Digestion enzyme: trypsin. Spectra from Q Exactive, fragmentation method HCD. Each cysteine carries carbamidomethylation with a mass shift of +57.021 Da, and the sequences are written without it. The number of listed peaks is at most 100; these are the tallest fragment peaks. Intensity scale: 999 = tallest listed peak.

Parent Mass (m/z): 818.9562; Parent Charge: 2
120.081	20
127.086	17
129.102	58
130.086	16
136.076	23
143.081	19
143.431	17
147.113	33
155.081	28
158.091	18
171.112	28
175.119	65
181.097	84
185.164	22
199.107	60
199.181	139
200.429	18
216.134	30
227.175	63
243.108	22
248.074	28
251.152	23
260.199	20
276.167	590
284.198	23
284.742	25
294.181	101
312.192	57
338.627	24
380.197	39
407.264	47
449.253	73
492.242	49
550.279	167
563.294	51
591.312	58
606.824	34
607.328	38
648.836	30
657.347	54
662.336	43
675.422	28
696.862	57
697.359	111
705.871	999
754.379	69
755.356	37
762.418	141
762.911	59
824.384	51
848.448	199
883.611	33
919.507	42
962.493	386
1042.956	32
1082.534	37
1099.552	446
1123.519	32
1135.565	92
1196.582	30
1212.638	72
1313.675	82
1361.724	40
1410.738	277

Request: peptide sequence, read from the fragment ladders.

The neutral mass of the precursor (m/z 818.9562, 2+) is 1635.898 Da.

y series (read from the C-terminus; start 19.018, water plus a proton):
y1 175.119: +156.101 = R
y2 276.167: +101.048 = T
y4 492.242: +216.075 = a gap, perhaps D + T, or E + S
y5 591.312: +99.070 = V
y? 848.448: +257.136 = a gap, perhaps A + W, or E + K, or R + T
y? 962.493: +114.045 = N
y? 1099.552: +137.059 = H
y? 1212.638: +113.086 = L/I
y? 1313.675: +101.037 = T
y? 1410.738: +97.063 = P
Subtract the last y ion from the whole peptide (MH+): 226.17 = possibly L/I + L/I

b series | from N-terminus | start H+ (1.007):
b2 227.175: +226.168 = possibly L/I + L/I
b? 675.422: +448.247 = residues not identified by this step

Result: (226.168 Da)PTLHN(257.136 Da)V(216.075 Da)TR, incomplete where a mass is shown. Any L could be I.

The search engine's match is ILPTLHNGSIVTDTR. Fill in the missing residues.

226.168 = IL (calculated 226.168)
257.136 = GSI (calculated 257.138)
216.075 = TD (calculated 216.075)
The peptide's calculated mass is 1635.894 Da.

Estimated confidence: high
Fragment matches:
175.12: y1
276.17: y2
492.24: y4
591.31: y5
848.45: y8
962.49: y9
1099.55: y10
550.28: y10++
1212.64: y11
606.82: y11++
1313.68: y12
657.35: y12++
1410.74: y13
705.87: y13++
762.42: y14++
227.18: b2
675.42: b6
158.09: y1-NH3
1082.53: y10-NH3
648.84: y12-NH3++
696.86: y13-H2O++
697.36: y13-NH3++
407.26: b4-H2O
199.18: a2
171.11: internal PT-CO
181.10: internal PT-H2O
199.11: internal PT
251.15: internal LH
294.18: internal LPT-H2O
312.19: internal LPT
449.25: internal PTLH
563.29: internal PTLHN
607.33: y11++ iso1